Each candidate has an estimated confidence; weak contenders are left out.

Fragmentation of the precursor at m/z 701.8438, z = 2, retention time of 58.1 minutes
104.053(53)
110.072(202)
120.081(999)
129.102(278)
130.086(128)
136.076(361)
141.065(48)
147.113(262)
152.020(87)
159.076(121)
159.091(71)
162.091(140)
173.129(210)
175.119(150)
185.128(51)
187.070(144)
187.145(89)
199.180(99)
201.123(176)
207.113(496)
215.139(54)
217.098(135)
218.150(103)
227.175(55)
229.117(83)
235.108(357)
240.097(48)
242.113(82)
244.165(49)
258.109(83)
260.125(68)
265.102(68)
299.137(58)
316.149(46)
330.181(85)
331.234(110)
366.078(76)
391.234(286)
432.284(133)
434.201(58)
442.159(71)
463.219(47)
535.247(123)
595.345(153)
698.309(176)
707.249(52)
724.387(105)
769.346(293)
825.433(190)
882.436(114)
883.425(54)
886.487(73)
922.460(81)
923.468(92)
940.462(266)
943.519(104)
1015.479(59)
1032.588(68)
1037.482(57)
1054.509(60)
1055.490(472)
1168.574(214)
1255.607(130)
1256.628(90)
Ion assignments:
- y1, 147.11
- y2, 218.15
- y3, 331.23
- y4, 432.28
- y5, 595.35
- y6, 724.39
- y7, 825.43
- y8, 940.46
- y9, 1055.49
- y10, 1168.57
- y11, 1255.61
- b2, 235.11
- b4, 463.22
- y1-H2O, 129.10
- y1-NH3, 130.09
- y2-NH3, 201.12
- y8-H2O, 922.46
- y9-H2O, 1037.48
- b2-H2O, 217.10
- b3-H2O, 330.18
- a2, 207.11
- internal-LA, 185.13
- internal-TL-CO, 187.15
- internal-TL, 215.14
- internal-LN(deam), 229.12
- internal-SLN(deam), 316.15
- F immonium, 120.08
- Y immonium, 136.08
- y8-H2O isotope, 923.47
What it could be:
  FSLN(deam)DTEYTLAK, 99%
Monoisotopic mass: 1401.6664 Da | Precursor error: +4.8 ppm | Explained intensity: 62% | Residues the ladder does not order: none

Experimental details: Organism of origin: Maribacter sp. MAR_2009_72. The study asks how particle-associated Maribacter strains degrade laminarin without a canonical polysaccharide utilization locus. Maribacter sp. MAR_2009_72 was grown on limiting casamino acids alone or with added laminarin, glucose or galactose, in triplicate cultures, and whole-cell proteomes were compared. The enzyme used for digestion was trypsin. Spectra were acquired by HCD fragmentation; the instrument was Q Exactive HF.